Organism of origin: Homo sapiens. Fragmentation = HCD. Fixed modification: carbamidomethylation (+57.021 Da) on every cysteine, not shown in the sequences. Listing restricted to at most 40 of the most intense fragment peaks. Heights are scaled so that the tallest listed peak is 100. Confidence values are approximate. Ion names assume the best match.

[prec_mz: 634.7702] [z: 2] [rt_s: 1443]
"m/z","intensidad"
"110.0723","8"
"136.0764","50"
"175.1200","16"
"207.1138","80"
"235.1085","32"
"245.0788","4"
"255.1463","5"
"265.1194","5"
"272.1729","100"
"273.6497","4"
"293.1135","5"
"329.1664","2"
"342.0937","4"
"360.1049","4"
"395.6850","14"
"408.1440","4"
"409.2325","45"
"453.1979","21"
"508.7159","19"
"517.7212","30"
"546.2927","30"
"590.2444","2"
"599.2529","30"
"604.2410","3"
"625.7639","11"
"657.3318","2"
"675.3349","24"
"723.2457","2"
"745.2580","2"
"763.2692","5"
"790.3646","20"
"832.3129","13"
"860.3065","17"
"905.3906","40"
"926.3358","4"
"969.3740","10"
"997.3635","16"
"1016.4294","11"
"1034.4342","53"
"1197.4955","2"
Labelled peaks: 175.12 (y1 +R); 272.17 (y2 +P); 409.23 (y3 +H); 546.29 (y4 +H); 675.33 (y5 +E); 790.36 (y6 +D); 395.69 (y6^2); 905.39 (y7 +D); 453.20 (y7^2); 1034.43 (y8 +E); 517.72 (y8^2); 1197.50 (y9 +Y); 599.25 (y9^2); 235.11 (b2 +AY); 723.25 (b6); 860.31 (b7 +H); 997.36 (b8 +H); 255.15 (y2-17); 329.17 (y5-18^2); 1016.43 (y8-18); 508.72 (y8-18^2); 590.24 (y9-18^2); 207.11 (a2); 832.31 (a7); 969.37 (a8); 625.76 (precursor-18^2); 245.08 (int. ED); 265.12 (int. YE-28); 293.11 (int. YE); 342.09 (int. EDD-18); 360.10 (int. EDD); 408.14 (int. YED); 110.07 (H immonium); 136.08 (Y immonium)
Proposed peptide: AYEDDEHHPR
ID confidence: 0.99
Runners-up: none close
Calculated monoisotopic mass: 1267.5218 Da
Precursor error: +3.2 ppm
Share of listed intensity explained: 97%
Backbone bonds with an ion: 9 of 9
Source protein: DnaJ homolog subfamily A member 1 (DNAJA1, P31689)
Stretches of unproven order: none